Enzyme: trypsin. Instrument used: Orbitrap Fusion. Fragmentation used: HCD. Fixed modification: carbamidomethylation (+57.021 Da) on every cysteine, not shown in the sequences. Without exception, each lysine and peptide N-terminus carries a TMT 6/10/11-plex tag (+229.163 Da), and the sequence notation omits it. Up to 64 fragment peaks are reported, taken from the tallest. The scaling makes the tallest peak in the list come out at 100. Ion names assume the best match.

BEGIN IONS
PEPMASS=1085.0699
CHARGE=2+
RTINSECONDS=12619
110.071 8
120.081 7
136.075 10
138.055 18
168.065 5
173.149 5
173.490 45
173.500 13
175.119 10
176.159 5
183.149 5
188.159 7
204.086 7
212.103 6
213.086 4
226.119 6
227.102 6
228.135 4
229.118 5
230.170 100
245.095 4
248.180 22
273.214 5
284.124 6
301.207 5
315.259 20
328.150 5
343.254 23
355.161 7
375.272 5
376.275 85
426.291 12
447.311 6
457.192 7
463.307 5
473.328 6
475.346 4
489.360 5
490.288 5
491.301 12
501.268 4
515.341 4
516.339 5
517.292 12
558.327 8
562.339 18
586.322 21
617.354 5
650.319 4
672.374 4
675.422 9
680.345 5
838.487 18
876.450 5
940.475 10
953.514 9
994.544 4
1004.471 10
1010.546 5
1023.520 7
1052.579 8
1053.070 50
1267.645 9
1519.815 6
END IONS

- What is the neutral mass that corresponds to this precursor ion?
  2168.125 Da; that is (m/z − 1.00728) times 2.

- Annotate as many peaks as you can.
  376.275 = y1; 491.301 = y2; 562.339 = y3; 675.422 = y4; 838.487 = y5; 953.514 = y6; 1052.579 = y7; 1519.815 = y11; 343.254 = b1; 490.288 = b2; 650.319 = b3; 1004.471 = b6; 426.291 = b2-CH4SO; 586.322 = b3-CH4SO; 940.475 = b6-CH4SO; 1267.645 = b9-CH4SO; 315.259 = a1; 1053.070 = parent-CH4SO^2; 355.161 = PQE internal; 136.075 = Y immonium; 230.170 = whole tag

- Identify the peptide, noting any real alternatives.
  LM[Oxidation]CPQEIVDYIADK (prob. 0.99)

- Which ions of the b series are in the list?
  b1, b2, b3 and b6.

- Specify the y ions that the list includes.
  y1, y2, y3, y4, y5, y6, y7 and y11.

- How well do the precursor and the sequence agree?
  Calc. m/z 1085.0704, error -0.5 ppm.